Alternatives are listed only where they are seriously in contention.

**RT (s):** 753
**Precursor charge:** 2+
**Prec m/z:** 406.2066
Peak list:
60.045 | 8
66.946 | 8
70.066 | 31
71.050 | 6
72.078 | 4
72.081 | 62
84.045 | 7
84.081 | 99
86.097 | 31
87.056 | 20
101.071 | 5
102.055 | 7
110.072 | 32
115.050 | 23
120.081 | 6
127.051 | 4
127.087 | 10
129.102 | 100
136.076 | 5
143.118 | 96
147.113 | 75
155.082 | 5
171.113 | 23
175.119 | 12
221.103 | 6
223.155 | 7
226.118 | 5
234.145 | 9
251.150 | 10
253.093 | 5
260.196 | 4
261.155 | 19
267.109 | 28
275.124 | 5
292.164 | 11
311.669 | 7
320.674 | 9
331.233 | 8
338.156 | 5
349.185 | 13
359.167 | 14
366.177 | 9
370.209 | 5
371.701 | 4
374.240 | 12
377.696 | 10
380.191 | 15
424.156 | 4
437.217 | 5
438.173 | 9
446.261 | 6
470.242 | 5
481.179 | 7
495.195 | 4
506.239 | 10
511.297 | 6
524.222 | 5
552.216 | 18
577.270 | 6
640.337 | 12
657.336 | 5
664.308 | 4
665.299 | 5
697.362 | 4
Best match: GGGGHDALK, 0.99
Chemical formula: C33H54N12O12
Mass error: +0.3 ppm
Intensity explained: 50%
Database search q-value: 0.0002
Measured neutral mass: 810.399 Da
Fragment matches:
84.081	imm. K-NH3
86.097	imm. L/I
87.056	a(2)
110.072	imm. H
115.050	b(2)
129.102	y(1)-H2O
147.113	y(1)
260.196	y(2)
292.164	y(5)^2+
311.669	y(6)-H2O^2+
320.674	y(6)^2+
331.233	y(3)
349.185	y(7)^2+
377.696	y(8)^2+
437.217	int HDAL
446.261	y(4)
481.179	b(6)
524.222	a(7)
552.216	b(7)
640.337	y(6)
665.299	b(8)
697.362	y(7)

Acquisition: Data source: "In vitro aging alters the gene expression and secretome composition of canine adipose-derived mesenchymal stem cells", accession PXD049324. In terms of species, the sample is from Canis lupus familiaris. The sample: strain: adipose-derived mesenchymal stem cells; material: secretome (conditioned culture medium); health: healthy donor; medium: serum-free DMEM low glucose, 48 h; extract: TCA/deoxycholate protein precipitation, trypsin digest. For digestion, trypsin was used. Measured on Q Exactive Plus.